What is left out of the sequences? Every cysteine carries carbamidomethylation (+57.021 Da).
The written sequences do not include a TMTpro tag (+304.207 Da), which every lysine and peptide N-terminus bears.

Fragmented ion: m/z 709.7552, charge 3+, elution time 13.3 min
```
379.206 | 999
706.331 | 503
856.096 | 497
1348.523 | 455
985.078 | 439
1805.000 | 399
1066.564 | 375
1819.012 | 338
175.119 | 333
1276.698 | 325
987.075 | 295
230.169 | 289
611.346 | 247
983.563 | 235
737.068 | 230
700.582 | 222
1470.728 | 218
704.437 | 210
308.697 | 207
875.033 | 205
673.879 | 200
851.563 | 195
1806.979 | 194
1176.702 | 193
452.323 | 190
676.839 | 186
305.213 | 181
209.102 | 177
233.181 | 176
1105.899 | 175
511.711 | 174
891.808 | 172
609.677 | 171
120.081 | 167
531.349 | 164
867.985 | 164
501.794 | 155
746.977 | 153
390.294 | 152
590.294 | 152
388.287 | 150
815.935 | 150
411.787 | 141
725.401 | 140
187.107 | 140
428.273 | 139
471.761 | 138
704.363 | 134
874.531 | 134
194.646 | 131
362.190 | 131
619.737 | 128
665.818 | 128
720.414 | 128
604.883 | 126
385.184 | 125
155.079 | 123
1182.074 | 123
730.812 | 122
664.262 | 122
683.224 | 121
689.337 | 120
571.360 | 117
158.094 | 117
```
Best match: NKPLFQALIDGFR
Est. probability: 99%
Calculated monoisotopic mass: 2126.2497 Da
Intensity explained: 27%
Backbone bonds with an ion: 6 of 12
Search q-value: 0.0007
Source protein: E3 ubiquitin-protein ligase CBL (CBL, P22681)
Species: Homo sapiens
Observed mass: 2126.244 Da
Stretches of unproven order: N1-K2, P3-L4, Q6-A7, L8-D10, G11-F12
What each peak is:
| m/z | ion |
|---|---|
| 175.119 | y1 |
| 379.206 | y3 |
| 720.414 | y6 |
| 1066.564 | y9 |
| 1276.698 | y11 |
| 851.563 | b2 |
| 531.349 | b4++ |
| 604.883 | b5++ |
| 704.437 | b7++ |
| 875.033 | b10++ |
| 158.094 | y1-NH3 |
| 590.294 | y5-NH3 |
| 120.081 | F immonium |
| 305.213 | intact tag |

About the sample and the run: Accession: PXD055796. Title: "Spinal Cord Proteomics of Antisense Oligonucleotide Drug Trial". This one is from Homo sapiens. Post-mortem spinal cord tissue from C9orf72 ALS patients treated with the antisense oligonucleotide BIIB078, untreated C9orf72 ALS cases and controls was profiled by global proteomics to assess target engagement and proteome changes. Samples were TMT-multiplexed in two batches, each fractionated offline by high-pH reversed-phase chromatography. The sample: run type: fraction series; material: spinal cord tissue; extract: high-pH reversed-phase peptide fraction; fraction: 49. Enzymatic digestion was performed using trypsin. Data were collected with HCD fragmentation on Orbitrap Astral.